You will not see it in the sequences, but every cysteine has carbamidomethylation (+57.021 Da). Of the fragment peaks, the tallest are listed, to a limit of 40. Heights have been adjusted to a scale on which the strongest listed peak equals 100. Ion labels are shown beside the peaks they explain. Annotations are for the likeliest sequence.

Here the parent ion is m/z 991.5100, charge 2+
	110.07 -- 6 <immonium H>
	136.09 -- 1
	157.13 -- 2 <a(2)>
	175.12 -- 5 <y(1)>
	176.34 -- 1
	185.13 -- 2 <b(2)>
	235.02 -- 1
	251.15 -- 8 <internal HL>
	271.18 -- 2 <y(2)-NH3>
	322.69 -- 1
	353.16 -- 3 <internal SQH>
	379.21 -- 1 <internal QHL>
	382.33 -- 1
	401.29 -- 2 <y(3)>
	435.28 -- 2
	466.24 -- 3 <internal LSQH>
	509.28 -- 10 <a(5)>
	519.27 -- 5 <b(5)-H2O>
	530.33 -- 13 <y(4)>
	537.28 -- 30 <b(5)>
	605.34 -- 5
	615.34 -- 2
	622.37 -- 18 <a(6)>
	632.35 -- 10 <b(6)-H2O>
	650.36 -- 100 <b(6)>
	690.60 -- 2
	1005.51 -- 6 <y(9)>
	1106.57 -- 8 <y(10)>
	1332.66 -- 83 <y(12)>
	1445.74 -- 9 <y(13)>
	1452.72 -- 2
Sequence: ALSQHLPETGTTTDQ(+0.98)LLR (high, 90%)
Modified residues: deamidation on Q15
Theoretical neutral mass: 1981.0116 Da
Mass error: -3.1 ppm
Matched intensity: 95%
Backbone bonds with an ion: 8 of 17
From protein: KN motif and ankyrin repeat domain-containing protein 4 (KANK4, Q5T7N3)

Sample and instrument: The sample material stems from Homo sapiens. The proteins had been digested by trypsin. Precursors were fragmented using HCD.